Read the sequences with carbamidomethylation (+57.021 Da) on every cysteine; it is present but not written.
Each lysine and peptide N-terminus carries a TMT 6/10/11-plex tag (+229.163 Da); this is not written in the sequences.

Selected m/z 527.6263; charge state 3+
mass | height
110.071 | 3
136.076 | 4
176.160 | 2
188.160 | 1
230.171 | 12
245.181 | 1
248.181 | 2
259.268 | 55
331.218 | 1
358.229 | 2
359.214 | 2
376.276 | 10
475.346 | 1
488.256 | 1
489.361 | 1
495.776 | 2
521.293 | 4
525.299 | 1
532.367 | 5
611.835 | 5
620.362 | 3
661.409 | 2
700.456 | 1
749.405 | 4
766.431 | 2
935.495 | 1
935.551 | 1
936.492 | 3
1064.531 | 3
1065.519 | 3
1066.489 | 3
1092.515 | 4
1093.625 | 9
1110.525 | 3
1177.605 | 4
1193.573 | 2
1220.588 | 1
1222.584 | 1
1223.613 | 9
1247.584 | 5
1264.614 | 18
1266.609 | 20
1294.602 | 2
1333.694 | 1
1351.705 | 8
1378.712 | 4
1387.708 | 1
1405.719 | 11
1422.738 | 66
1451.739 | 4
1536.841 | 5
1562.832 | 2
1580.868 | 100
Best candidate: unassigned

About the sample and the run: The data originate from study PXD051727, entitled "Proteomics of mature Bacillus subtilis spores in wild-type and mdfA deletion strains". The analysed material came from Bacillus subtilis PY79. Sample details: strain: PY79; material: mature spores; extract: high pH reversed-phase peptide fraction; fraction: 2. Proteolysis was carried out with trypsin. The spectra were recorded on Orbitrap Fusion.